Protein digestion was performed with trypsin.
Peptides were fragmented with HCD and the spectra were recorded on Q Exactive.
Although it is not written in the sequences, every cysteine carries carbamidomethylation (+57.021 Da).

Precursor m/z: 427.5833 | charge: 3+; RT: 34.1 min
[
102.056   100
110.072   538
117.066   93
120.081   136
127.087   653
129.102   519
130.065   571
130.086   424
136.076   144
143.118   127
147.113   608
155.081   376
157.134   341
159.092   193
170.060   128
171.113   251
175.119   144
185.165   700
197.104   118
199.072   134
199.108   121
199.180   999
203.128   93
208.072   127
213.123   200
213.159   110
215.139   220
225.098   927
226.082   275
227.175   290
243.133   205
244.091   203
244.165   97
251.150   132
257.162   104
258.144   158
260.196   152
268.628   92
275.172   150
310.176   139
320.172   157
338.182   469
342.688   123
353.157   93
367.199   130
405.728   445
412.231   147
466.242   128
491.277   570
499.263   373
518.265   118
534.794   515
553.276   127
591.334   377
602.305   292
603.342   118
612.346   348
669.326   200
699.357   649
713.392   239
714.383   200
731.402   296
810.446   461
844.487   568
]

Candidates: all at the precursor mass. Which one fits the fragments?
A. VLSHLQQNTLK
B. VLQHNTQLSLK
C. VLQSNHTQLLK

A, namely VLSHLQQNTLK. Matching the b and y ions to the spectrum gives 9 for A, 5 for B and 5 for C.

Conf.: firm, 99%
Peak identities:
110.072,immonium H
129.102,y1-H2O
130.086,y1-NH3
147.113,y1
185.165,a2
213.159,b2
260.196,y2
320.172,LSH-H2O internal
338.182,LSH internal
466.242,SHLQ internal
491.277,y8^2+
534.794,y9^2+
591.334,y10^2+
603.342,y5
713.392,y6-H2O
714.383,y6-NH3
731.402,y6
844.487,y7